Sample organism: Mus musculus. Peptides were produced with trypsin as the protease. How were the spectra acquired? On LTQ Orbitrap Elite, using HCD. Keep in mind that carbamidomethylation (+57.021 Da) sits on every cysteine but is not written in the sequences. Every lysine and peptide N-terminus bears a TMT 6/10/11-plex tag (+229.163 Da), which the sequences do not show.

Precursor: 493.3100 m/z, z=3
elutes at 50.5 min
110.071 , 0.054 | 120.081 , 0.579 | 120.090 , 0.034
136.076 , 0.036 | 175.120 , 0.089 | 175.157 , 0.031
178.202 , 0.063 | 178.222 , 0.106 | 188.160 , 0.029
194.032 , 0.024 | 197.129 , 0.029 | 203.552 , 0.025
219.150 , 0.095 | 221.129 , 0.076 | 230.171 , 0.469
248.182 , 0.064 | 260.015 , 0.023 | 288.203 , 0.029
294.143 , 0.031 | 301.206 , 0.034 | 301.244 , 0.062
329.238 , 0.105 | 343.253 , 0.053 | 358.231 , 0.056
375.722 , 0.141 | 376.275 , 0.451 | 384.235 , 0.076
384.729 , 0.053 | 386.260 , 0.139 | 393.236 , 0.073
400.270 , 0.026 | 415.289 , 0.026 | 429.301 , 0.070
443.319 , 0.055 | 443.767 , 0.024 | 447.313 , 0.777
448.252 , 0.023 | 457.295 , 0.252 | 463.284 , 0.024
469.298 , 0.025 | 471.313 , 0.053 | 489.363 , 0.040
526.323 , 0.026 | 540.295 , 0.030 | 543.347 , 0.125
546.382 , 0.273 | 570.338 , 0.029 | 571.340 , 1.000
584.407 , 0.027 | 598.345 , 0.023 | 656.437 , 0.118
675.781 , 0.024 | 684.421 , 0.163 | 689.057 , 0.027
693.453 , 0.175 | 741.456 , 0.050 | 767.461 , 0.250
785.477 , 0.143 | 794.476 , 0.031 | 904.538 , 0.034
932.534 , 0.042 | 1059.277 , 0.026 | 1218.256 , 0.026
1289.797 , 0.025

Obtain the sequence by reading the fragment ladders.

The precursor, m/z 493.3100 with charge state 3+, has neutral mass 1476.908 Da.

y series read C-terminus first; origin at water plus a proton (19.018):
y1 376.275: +357.257 = K(+229.16)
y2 447.313: +71.038 = A
y3 546.382: +99.069 = V
y4 693.453: +147.071 = F
Intact peptide (MH+) less the final y ion: 784.46 = an open gap

b-ion ladder, read starting at the N-terminus, from a single proton (1.007):
b1 329.238: +328.231 = V with the terminal +229.16
b2 386.260: +57.022 = G
b3 457.295: +71.035 = A
b4 571.340: +114.045 = N
b5 684.421: +113.081 = L/I
b6 785.477: +101.056 = T
b7 932.534: +147.057 = F
MH+ less water exceeds the last b ion by 527.37, corresponding to an open gap

The peptide in the match is VGANITFVAK, at 1476.907 Da by calculation. The mass differences alone cannot distinguish L from I.

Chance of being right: 0.99
Assigned peaks:
120.081,imm F
230.171,intact tag
301.244,a1
329.238,b1
376.275,y1
386.260,b2
429.301,a3
447.313,y2
457.295,b3
543.347,a4
546.382,y3
571.340,b4
684.421,b5
693.453,y4
767.461,b6-H2O
785.477,b6
932.534,b7